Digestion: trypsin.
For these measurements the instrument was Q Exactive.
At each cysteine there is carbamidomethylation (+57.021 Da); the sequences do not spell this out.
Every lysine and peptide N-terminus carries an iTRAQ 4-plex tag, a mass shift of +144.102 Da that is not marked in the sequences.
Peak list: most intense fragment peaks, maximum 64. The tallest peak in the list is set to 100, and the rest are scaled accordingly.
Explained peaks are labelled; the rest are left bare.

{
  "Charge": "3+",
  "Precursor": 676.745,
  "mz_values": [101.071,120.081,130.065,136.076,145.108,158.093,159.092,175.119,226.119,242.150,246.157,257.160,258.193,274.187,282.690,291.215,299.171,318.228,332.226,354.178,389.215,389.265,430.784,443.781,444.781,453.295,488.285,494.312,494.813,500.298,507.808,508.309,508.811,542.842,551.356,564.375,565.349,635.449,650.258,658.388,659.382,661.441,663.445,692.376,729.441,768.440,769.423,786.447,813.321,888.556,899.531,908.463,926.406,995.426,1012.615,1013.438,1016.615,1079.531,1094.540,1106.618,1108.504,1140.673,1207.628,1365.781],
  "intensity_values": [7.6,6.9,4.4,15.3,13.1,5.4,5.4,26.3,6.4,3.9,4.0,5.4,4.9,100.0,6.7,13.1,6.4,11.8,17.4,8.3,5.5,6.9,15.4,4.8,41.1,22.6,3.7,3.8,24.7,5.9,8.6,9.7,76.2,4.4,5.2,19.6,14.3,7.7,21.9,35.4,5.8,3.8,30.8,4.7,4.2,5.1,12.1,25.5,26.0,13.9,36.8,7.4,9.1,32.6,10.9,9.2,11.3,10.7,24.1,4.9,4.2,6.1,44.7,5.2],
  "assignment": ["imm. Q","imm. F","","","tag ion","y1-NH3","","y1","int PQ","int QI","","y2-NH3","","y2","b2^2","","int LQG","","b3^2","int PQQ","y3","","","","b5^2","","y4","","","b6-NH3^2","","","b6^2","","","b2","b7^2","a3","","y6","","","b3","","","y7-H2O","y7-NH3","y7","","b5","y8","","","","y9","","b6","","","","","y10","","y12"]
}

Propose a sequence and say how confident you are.
FKVPQQILQGLVDVR
Conf.: 0.99